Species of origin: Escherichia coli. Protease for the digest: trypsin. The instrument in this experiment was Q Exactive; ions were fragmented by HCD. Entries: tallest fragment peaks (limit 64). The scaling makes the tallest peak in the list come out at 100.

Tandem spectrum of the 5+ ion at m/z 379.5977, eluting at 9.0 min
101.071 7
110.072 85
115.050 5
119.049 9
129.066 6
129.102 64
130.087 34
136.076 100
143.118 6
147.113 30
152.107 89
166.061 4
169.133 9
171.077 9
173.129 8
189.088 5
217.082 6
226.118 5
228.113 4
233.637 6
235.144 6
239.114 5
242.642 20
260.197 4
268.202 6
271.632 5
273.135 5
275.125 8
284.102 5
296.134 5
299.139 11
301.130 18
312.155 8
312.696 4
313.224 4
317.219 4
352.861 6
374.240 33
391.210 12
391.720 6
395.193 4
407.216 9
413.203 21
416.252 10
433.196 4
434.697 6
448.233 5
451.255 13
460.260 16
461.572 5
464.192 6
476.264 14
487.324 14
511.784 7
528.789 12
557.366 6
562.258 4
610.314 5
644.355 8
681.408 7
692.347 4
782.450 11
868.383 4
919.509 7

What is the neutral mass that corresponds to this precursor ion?
1892.952 Da, which is the difference m/z − 1.00728 multiplied by 5.

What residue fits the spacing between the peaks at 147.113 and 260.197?
Taking the difference yields 113.084, in agreement with leucine or isoleucine (L/I), residue mass 113.084.

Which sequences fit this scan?
#1 TDK(+68.03)VYYHHTGHIGGIK: 0.99

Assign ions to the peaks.
147.11	y1
260.20	y2
317.22	y3
374.24	y4
487.32	y5
312.70	y6++
681.41	y7
782.45	y8
919.51	y9
460.26	y9++
528.79	y10++
352.86	y10+++
407.22	y11+++
461.57	y12+++
217.08	b2
413.20	b3
129.10	y1-H2O
130.09	y1-NH3
451.26	y9-H2O++
395.19	b3-H2O
189.09	a2
115.05	internal GG
239.11	internal HT
273.14	internal YH-CO
275.13	internal HH
296.13	internal HTG
301.13	internal YH
312.16	internal DK(+68.03)
433.20	internal HHTG
464.19	internal YYH
110.07	imm H
136.08	imm Y